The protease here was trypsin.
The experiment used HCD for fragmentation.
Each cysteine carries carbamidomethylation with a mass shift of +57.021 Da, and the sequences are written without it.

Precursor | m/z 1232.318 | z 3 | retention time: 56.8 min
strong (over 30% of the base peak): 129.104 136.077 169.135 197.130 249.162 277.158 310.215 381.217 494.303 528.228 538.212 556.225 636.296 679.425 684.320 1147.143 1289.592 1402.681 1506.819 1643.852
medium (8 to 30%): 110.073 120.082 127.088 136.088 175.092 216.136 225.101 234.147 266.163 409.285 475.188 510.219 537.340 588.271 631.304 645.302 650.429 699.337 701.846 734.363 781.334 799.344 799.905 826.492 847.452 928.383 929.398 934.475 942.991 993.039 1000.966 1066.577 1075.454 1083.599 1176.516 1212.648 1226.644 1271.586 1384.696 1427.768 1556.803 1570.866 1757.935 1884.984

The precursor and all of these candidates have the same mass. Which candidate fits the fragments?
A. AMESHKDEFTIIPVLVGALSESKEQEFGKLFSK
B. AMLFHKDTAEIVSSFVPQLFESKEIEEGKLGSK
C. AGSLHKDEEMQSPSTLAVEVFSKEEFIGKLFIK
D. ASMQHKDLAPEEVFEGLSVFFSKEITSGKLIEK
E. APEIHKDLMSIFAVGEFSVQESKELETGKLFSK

A, sequence AMESHKDEFTIIPVLVGALSESKEQEFGKLFSK. A count of matched b and y ions gives 25 for A, 2 for B, 0 for C, 2 for D and 4 for E.

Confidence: 99%
Peaks accounted for: 110.07 [H immonium]; 120.08 [F immonium]; 129.10 [y1-H2O]; 169.14 [internal-PV-CO]; 175.09 [a2]; 197.13 [internal-PV]; 216.14 [y2-H2O]; 225.10 [internal-SH]; 234.15 [y2]; 266.16 [internal-HK]; 310.22 [internal-IPV]; 381.22 [y3]; 409.29 [internal-PVLV]; 494.30 [y4]; 528.23 [a5]; 538.21 [b5-H2O]; 556.23 [b5]; 636.30 [b11-H2O^2+]; 645.30 [b11^2+]; 679.43 [y6]; 684.32 [b6]; 701.85 [b12^2+]; 781.33 [b7-H2O]; 799.34 [b7]; 799.91 [b14^2+]; 826.49 [y7]; 847.45 [b15-H2O^2+]; 928.38 [b8]; 934.48 [b17^2+]; 942.99 [y17^2+]; 1066.58 [y9-NH3]; 1075.45 [b9]; 1083.60 [y9]; 1147.14 [y21^2+]; 1176.52 [b10]; 1212.65 [y10]; 1226.64 [prec-NH3^3+]; 1271.59 [b11-H2O]; 1289.59 [b11]; 1384.70 [b12-H2O]; 1402.68 [b12]; 1427.77 [y12]; 1556.80 [y13]; 1643.85 [y14]; 1884.98 [y17]